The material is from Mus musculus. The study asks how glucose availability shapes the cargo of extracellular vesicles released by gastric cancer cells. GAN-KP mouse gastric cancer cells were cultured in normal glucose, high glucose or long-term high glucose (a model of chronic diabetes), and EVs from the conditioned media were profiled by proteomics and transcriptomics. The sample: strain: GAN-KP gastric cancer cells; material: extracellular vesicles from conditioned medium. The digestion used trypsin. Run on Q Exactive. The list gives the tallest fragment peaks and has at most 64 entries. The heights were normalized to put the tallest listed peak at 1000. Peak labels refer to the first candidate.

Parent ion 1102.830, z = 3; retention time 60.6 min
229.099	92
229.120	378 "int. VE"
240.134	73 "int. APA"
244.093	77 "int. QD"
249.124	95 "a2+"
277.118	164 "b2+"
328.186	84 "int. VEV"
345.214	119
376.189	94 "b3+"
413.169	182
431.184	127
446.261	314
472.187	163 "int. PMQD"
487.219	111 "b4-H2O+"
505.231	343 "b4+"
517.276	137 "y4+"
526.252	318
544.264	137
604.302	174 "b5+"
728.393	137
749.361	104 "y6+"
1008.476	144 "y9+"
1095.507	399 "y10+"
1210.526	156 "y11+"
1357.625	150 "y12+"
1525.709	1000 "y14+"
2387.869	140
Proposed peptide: EFVEVFPMQDSGADGTAPAFDSSTATMNLDR
Certainty: strong
Modifications: none
Formula: C141H212N36O52S2
Intensity explained: 71%
Bond coverage: 11 of 30
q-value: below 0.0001
From protein: Inositol 1,4,5-trisphosphate-gated calcium channel ITPR3 (Itpr3, P70227)
Protein positions: 997-1027
Protein's organism: Mus musculus
Measured neutral mass: 3305.468 Da